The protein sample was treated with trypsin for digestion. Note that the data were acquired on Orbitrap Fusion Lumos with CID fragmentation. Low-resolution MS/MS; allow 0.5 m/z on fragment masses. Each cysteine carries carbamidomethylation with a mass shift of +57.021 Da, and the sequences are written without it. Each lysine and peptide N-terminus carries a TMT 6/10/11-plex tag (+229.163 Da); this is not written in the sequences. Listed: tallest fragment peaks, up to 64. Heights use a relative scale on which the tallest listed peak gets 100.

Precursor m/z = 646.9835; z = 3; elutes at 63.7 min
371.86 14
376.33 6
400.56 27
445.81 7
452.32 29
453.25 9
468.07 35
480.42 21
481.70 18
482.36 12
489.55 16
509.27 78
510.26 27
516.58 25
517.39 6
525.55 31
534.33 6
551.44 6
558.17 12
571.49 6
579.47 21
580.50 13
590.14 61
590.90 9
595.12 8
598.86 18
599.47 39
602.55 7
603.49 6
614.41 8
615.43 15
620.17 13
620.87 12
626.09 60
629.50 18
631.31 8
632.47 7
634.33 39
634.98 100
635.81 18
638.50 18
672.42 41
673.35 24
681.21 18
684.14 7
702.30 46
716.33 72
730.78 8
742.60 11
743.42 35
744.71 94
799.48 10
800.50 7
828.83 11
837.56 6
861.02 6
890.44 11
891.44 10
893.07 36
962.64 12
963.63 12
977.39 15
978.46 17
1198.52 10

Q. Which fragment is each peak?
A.
m/z 452.32: y4
m/z 509.27: y5 +G
m/z 672.42: y6 +Y
m/z 743.42: y7 +A
m/z 890.44: y8 +M[Oxidation]
m/z 445.81: y8^2
m/z 977.39: y9 +S
m/z 489.55: y9^2
m/z 599.47: y11^2 +GY
m/z 681.21: y12^2 +Y
m/z 480.42: b2 +IH
m/z 579.47: b3 +V
m/z 742.60: b4 +Y
m/z 371.86: b4^2
m/z 400.56: b5^2 +G
m/z 962.64: b6 +Y
m/z 525.55: b7^2 +S
m/z 598.86: b8^2 +M[Oxidation]
m/z 634.33: b9^2 +A
m/z 716.33: b10^2 +Y
m/z 744.71: b11^2 +G
m/z 828.83: b13^2 +PA
m/z 516.58: b7-H2O^2
m/z 551.44: a3
m/z 453.25: y4+i
m/z 510.26: y5+i

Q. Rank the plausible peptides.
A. IHVYGYSM[Oxidation]AYGPAQH 99%

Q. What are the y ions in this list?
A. y4, y5, y6, y7, y8, y9, y11 and y12.

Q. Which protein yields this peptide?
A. 14 kDa phosphohistidine phosphatase (PHPT1, Q9NRX4), residues 88 to 102.